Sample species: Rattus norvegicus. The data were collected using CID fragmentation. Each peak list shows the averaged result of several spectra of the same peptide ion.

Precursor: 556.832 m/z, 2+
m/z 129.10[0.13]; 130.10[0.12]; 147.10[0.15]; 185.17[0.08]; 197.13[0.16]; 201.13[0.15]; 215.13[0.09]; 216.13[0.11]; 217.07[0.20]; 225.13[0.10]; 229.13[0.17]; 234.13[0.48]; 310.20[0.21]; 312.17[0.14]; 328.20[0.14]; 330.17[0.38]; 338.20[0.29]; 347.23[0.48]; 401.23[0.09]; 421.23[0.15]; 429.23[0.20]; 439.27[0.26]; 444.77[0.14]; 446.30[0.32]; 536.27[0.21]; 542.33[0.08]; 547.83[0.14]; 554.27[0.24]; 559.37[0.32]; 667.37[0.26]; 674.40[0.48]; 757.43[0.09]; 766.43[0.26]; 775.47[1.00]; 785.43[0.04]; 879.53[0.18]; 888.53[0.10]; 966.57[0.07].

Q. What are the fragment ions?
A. 347.23: y(3), 446.30: y(4), 559.37: y(5), 674.40: y(6), 775.47: y(7), 888.53: y(8), 444.77: y(8)++, 338.20: b(3), 439.27: b(4), 554.27: b(5), 667.37: b(6), 766.43: b(7), 879.53: b(8), 966.57: b(9), 129.10: y(1)-H2O, 216.13: y(2)-H2O, 757.43: y(7)-H2O, 421.23: b(4)-H2O, 536.27: b(5)-H2O, 197.13: a(2), 547.83: parent-H2O++, 330.17: internal-ITD, 429.23: internal-TDLV

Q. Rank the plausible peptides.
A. {"Q[Gln->pyro-Glu]LITDLVISK": "firm"}

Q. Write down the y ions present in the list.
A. y3, y4, y5, y6, y7 and y8.

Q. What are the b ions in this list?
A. b3, b4, b5, b6, b7, b8 and b9.